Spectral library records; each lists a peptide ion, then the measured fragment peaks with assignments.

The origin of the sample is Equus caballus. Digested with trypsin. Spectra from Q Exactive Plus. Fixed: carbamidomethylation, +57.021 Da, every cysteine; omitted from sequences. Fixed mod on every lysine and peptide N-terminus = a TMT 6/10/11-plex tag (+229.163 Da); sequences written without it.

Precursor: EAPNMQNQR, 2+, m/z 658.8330
101.071;12 [imm. Q]
102.055;4 [imm. E]
104.053;8 [imm. M]
110.071;14
112.087;7 [imm. R-NH3]
138.055;34
144.066;8
158.092;8 [y1-NH3]
158.129;6
168.065;9
173.149;6
175.119;26 [y1]
175.156;8
176.159;10
186.075;12
186.153;6
188.159;10
204.086;11
212.102;5
230.170;100 [cleaved tag]
248.180;28
273.211;5
301.207;12
331.216;13 [a1]
359.212;27 [b1]
362.204;9
376.274;11
386.270;4
390.200;20
400.192;7 [y3-NH3]
403.211;4
430.248;21 [b2]
432.227;6
446.297;5
447.309;12
491.247;7
522.812;5
545.276;5 [y4]
612.315;4
623.857;8
626.320;7
626.813;9
630.324;4
641.346;20 [b4]
649.354;5
650.322;4 [p-NH3^2+]
650.863;14
772.383;7 [b5]
820.410;5
847.421;4
868.347;11
887.419;19 [y7]
900.439;6 [b6]
918.450;4
958.456;17 [y8]
1087.487;5
1142.522;7
1143.538;7
1156.527;10
1157.514;6
1158.515;9
1159.536;48
1160.566;26
1162.527;10
Posterior probability: 0.99